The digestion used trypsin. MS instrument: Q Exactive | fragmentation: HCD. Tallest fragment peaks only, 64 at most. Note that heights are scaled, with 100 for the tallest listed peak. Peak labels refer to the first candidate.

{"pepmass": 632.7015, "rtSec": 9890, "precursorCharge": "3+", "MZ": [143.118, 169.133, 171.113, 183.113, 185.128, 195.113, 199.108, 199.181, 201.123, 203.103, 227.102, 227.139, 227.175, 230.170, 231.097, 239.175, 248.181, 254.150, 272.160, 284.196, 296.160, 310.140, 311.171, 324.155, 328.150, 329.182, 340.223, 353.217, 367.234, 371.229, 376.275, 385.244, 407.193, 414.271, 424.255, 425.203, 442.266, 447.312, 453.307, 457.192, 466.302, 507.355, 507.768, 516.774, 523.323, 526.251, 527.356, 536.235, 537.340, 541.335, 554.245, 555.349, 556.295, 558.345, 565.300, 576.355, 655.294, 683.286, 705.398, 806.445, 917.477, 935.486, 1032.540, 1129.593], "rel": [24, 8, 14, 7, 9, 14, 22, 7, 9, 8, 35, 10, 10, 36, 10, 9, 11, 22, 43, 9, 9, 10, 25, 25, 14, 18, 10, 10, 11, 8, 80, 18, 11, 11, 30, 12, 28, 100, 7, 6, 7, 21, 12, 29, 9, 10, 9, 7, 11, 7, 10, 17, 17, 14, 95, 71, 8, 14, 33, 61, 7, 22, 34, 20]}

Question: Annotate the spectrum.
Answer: 376.275 y1 +K[+229.1629], 447.312 y2 +A, 576.355 y3 +E, 705.398 y4 +E, 806.445 y5 +T, 935.486 y6 +E, 1032.540 y7 +P, 516.774 y7++, 1129.593 y8 +P, 565.300 y8++, 171.113 b2 +GI, 284.196 b3 +I, 371.229 b4 +S, 442.266 b5 +A, 555.349 b6 +L, 558.345 y3-H2O, 917.477 y6-H2O, 507.768 y7-H2O++, 556.295 y8-H2O++, 353.217 b4-H2O, 424.255 b5-H2O, 537.340 b6-H2O, 143.118 a2, 414.271 a5, 527.356 a6, 183.113 int. IS-H2O, 185.128 int. AL, 195.113 int. PP, 199.108 int. PE-CO, 199.181 int. II-CO, 201.123 int. IS, 203.103 int. ET-CO, 227.102 int. PE, 227.175 int. II, 231.097 int. ET, 254.150 int. ISA-H2O, 272.160 int. ISA, 310.140 int. PET-H2O, 324.155 int. PPE, 328.150 int. PET, 385.244 int. IISA, 425.203 int. PPET, 457.192 int. PETE, 554.245 int. PPETE, 683.286 int. PPETEE, 230.170 cleaved tag

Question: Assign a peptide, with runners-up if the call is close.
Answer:
  GIISALLVPPETEEAK[+229.1629]	near certain, 99%

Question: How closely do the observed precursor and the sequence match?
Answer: Taking 632.7012 as the calculated m/z, the error equals +0.4 ppm.

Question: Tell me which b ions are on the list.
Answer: b2, b3, b4, b5 and b6.